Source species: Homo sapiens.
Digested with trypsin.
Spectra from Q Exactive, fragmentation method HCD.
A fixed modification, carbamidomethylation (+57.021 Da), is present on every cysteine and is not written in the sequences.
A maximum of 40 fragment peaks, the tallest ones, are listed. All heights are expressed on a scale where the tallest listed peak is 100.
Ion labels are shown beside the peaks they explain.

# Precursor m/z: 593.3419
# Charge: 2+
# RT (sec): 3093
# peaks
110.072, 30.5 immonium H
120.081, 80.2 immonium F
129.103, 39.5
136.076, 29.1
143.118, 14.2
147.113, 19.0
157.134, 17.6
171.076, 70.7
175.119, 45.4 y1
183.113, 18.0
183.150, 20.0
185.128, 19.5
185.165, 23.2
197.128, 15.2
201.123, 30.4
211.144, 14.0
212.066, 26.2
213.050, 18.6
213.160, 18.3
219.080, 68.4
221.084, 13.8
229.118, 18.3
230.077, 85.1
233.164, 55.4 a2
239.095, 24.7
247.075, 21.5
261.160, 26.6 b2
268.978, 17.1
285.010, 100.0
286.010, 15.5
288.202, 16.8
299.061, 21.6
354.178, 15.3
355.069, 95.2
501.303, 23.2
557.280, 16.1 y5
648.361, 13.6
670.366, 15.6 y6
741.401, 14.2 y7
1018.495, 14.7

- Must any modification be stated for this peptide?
  No modification to report.

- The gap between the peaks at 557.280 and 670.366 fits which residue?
  For a gap of 113.086, the match is leucine or isoleucine (L/I), with residue mass 113.084.

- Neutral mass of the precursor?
  1184.669 Da, which is the difference m/z − 1.00728 multiplied by 2.

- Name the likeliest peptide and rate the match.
  * FILAALSASHR 99%

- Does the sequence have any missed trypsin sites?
  None present.

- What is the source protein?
  Headcase protein homolog (HECA, Q9UBI9), residues 383 to 393.